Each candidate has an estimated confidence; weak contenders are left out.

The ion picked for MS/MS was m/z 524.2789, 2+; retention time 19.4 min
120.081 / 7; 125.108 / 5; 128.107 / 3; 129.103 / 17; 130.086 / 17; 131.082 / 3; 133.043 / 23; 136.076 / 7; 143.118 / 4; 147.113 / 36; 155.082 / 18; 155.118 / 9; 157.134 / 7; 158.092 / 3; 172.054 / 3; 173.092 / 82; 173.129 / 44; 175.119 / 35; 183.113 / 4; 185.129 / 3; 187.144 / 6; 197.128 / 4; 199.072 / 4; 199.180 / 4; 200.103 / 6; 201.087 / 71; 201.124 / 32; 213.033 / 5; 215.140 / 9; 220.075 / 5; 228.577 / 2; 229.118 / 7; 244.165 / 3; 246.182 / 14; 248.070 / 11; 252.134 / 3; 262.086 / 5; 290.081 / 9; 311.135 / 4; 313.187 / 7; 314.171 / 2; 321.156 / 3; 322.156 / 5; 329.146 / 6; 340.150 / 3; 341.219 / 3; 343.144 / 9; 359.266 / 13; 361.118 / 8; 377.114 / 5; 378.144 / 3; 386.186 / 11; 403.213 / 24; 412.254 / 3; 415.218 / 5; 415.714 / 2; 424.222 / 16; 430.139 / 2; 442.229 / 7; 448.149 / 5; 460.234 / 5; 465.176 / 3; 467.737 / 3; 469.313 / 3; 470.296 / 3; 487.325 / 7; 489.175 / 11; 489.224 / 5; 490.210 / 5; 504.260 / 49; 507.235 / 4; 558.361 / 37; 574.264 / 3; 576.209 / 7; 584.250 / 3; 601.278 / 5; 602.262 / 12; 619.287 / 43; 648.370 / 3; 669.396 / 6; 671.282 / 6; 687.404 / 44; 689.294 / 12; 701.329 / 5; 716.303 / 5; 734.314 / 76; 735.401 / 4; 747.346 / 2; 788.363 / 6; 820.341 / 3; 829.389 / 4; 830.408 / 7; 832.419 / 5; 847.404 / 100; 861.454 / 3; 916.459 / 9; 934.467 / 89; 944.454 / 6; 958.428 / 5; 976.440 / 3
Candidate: LSC[Carbamidomethyl]EAQLVK, probability 99%
PTMs: carbamidomethylation on C3
Elemental formula: C44H78N12O15S
Calculated monoisotopic mass: 1046.5430 Da
Error: +0.2 ppm
Intensity explained: 40%
Cleavages seen: 8 of 8
Protein match: CDK5 regulatory subunit-associated protein 2 (CDK5RAP2, Q96SN8)
Measured neutral mass: 1046.543 Da
Order not shown by the fragments: none
Interpreted peaks: 147.113: y1 | 246.182: y2 | 359.266: y3 | 487.325: y4 | 244.165: y4^2 | 558.361: y5 | 687.404: y6 | 424.222: y7^2 | 934.467: y8 | 467.737: y8^2 | 201.124: b2 | 689.294: b6 | 129.103: y1-H2O | 130.086: y1-NH3 | 469.313: y4-H2O | 470.296: y4-NH3 | 669.396: y6-H2O | 830.408: y7-NH3 | 415.218: y7-H2O^2 | 916.459: y8-H2O | 183.113: b2-H2O | 343.144: b3-H2O | 671.282: b6-H2O | 173.129: a2 | 311.135: EAQ-H2O internal | 313.187: AQL internal | 329.146: EAQ internal | 341.219: QLV internal | 361.118: C[Carbamidomethyl]EA internal | 377.114: SC[Carbamidomethyl]E internal | 412.254: AQLV internal | 442.229: EAQL internal | 448.149: SC[Carbamidomethyl]EA internal | 489.175: C[Carbamidomethyl]EAQ internal | 133.043: imm(C(cam))

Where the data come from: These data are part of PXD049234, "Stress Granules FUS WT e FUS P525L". The sample was sourced from Homo sapiens. Sample details: material: stress granule immunoprecipitate; genotype: FUS wild type; treatment: anti-GFP pull-down (GFP-G3BP1); stress: sodium arsenite 0.5 mM. Peptides were produced with trypsin as the protease. The peptide ions were fragmented by HCD; the mass spectrometer was Orbitrap Exploris 480.